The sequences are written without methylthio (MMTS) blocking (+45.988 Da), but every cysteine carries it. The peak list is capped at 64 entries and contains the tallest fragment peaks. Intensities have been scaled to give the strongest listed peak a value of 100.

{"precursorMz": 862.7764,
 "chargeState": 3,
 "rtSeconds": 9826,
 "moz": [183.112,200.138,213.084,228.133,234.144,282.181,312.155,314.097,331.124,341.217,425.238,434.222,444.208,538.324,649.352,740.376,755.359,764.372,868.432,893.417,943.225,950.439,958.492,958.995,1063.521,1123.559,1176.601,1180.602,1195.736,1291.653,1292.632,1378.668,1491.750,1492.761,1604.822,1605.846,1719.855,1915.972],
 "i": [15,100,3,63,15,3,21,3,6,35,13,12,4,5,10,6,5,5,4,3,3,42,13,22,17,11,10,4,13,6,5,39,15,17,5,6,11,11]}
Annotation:
200.14  a2
228.13  b2
234.14  y2
312.16  int. PVD
331.12  int. SNE
341.22  b3
425.24  int. PVDL
434.22  y4
444.21  int. ISNE
538.32  int. PVDLL
649.35  y6
764.37  y7
893.42  y8
950.44  y9
958.49  y18(2+)
959.00  y18(2+) M+1
1063.52  y10
1123.56  y21(2+)
1176.60  y11
1378.67  y13
1491.75  y14
1492.76  y14 M+1
1604.82  y15
1719.86  y16
1915.97  y18
Candidate: NLISNEPVDLLSDLLGEDSKAESK (0.99)
Chemical formula: C110H184N28O43 | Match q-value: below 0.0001 | From protein: AP-1 complex subunit gamma-1 (APL4, Q12028) | Protein's organism: Saccharomyces cerevisiae | Order not fixed by the main ion series: N1-L2, S4-E6, P7-V8, S12-D13, S19-K20, A21-E22, S23-K24

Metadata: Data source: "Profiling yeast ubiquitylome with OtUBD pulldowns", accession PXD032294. The sample was prepared from Saccharomyces cerevisiae. Experimental condition: material: whole cell lysate, affinity pulldown eluate; medium: YPD; time: mid-exponential phase. For digestion, trypsin was used. For these measurements the instrument was Q Exactive.